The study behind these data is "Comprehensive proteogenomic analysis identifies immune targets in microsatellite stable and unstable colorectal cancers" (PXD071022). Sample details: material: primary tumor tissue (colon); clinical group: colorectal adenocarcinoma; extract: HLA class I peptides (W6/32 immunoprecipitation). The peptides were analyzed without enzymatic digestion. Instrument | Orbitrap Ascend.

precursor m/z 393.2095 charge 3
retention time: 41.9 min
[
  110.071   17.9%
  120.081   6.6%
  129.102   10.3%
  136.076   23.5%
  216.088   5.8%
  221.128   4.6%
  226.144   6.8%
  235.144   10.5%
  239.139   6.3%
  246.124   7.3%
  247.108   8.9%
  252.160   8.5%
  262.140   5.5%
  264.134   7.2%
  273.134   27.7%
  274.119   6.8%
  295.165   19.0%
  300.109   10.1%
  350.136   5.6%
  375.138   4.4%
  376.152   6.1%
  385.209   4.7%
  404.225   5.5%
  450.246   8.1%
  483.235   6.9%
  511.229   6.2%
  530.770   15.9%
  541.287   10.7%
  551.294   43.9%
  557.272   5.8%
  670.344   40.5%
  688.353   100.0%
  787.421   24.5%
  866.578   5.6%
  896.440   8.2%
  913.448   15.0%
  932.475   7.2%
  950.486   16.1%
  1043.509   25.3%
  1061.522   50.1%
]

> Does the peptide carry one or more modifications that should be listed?
No reportable modification.

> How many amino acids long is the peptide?
9 amino acid residues.

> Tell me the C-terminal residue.
Phenylalanine, written F.

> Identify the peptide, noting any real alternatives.
VQYVHTQRF
Chance of being right: 99%

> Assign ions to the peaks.
110.071 → Imm-H
120.081 → Imm-F
136.076 → Imm-Y
385.209 → y6-18(2+)
450.246 → y3
530.770 → y8-18(2+)
551.294 → y4
670.344 → y5-18
688.353 → y5
787.421 → y6
932.475 → y7-18
950.486 → y7
1061.522 → y8-17